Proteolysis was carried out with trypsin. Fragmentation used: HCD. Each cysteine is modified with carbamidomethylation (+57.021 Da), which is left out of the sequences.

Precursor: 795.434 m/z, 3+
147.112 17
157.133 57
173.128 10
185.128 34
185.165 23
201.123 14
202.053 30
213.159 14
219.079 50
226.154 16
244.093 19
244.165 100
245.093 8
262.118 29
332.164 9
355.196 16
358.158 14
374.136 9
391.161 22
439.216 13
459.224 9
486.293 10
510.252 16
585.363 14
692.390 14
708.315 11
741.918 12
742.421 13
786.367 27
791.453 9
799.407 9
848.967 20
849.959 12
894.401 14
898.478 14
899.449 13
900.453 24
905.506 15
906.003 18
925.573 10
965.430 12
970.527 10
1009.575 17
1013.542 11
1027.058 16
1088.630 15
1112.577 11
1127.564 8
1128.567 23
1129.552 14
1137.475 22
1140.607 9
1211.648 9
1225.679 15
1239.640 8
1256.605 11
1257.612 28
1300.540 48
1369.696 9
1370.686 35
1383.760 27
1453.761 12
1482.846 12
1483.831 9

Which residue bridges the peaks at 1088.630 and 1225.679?
The gap is 137.049, which matches histidine (H), residue mass 137.059.

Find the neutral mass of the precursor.
2383.280 Da, calculated as (m/z − 1.00728) × 3.

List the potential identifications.
ALFNEIDVVGTHYNLLVLEPK [near certain, 99%]

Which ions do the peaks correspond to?
147.112: y1
244.165: y2
486.293: y4
585.363: y5
925.573: y8
1088.630: y9
1225.679: y10
1383.760: y12
692.390: y12^2+
1482.846: y13
741.918: y13^2+
791.453: y14^2+
848.967: y15^2+
905.506: y16^2+
1027.058: y18^2+
185.128: b2
226.154: y2-H2O
355.196: y3-H2O
786.367: b7-NH3
157.133: a2
358.158: internal EID
391.161: internal FNE
742.421: y13^2+ 13C
906.003: y16^2+ 13C
Probably co-isolated: AM[Oxidation]IEDLIFEAYEK/2 at m/z 794.39, with b2 219.079, b3 332.164, y3 439.216, y4 510.252, y7 899.449, y9 1127.564, y10 1256.605, y11 1369.696